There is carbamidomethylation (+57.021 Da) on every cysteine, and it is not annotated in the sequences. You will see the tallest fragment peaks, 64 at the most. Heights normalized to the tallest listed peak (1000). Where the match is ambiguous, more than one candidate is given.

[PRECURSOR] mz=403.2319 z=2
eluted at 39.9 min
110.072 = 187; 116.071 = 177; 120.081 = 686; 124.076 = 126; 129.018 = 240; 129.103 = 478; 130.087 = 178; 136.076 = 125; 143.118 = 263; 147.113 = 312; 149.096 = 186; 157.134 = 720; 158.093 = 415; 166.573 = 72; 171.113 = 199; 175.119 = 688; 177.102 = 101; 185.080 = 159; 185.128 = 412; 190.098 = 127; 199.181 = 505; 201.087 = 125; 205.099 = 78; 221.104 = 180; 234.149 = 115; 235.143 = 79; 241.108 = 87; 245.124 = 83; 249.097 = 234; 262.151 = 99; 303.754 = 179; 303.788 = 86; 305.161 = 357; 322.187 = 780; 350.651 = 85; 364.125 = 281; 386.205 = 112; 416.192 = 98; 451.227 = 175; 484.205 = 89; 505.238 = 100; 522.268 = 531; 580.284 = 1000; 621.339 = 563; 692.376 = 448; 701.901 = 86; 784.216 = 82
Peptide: LAVAEFR
Est. probability: 99%
Alternatives: nothing close
Mods: none | Calculated mass: 804.4494 Da | Precursor mass error: -0.2 ppm | Share of listed intensity explained: 52% | Bonds covered: 6 of 6 | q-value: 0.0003 | From protein: Hsc70Cb, isoform G (Hsp110, M9MSL3) | Taxon: Drosophila melanogaster | Order taken from the database: none
Peak identities: y1 at 175.119; y2 at 322.187; y3 at 451.227; y4 at 522.268; y5 at 621.339; y6 at 692.376; b2 at 185.128; y1-NH3 at 158.093; y2-NH3 at 305.161; y4-NH3 at 505.238; a2 at 157.134; int AV-CO at 143.118; int AV at 171.113; int AE at 201.087; immonium F at 120.081

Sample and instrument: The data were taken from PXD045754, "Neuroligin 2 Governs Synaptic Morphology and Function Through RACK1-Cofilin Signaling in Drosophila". Derived from Drosophila melanogaster. Experimental condition: extract: affinity pull-down. Protease for the digest: trypsin. The fragmentation method was HCD, and the measurements were made on Q Exactive.